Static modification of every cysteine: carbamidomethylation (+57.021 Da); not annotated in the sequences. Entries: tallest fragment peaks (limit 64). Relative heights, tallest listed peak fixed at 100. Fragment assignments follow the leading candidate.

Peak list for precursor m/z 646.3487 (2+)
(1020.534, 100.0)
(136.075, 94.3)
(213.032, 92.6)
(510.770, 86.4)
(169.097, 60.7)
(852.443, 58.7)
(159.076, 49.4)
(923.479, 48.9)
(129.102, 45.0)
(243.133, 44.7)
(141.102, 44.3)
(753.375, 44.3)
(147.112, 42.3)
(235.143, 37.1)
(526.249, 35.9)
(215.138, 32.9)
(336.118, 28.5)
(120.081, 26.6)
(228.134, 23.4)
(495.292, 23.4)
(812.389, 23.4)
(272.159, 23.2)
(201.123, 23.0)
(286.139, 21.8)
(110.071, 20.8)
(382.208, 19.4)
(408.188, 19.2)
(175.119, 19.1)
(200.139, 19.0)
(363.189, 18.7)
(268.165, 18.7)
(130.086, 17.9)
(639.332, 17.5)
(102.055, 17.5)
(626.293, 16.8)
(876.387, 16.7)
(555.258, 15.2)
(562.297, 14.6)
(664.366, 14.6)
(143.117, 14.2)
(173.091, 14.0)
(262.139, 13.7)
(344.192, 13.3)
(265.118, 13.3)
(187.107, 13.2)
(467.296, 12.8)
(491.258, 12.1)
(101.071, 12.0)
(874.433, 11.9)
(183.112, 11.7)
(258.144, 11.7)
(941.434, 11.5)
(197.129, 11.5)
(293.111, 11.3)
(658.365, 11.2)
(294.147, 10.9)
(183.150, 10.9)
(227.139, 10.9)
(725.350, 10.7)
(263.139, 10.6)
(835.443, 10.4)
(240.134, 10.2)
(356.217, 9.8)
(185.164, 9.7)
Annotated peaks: 147.112 is y1 +K | 262.139 is y2 +D | 363.189 is y3 +T | 526.249 is y4 +Y | 639.332 is y5 +I | 753.375 is y6 +N | 852.443 is y7 +V | 923.479 is y8 +A | 1020.534 is y9 +P | 510.770 is y9++ | 159.076 is b2 +TG | 272.159 is b3 +L | 129.102 is y1-H2O | 130.086 is y1-NH3 | 268.165 is int(GLP) | 382.208 is int(PAVN) | 495.292 is int(PAVNI) | 136.075 is immonium Y
Top candidate: TGLPAVNIYTDK - high, 99%
Formula: C58H94N14O19
Precursor error: +0.7 ppm
Bonds covered: 10 of 11
From protein: EWS RNA-binding protein 1a (ewsr1a, A0A0B4J1A5)
Residues the ladder does not order: T1-G2

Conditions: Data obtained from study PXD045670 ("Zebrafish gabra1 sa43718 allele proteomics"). The sample material stems from Danio rerio. Sample details: material: whole brain homogenate. The peptides come from proteins digested with trypsin. Measurements were performed with Q Exactive as the instrument.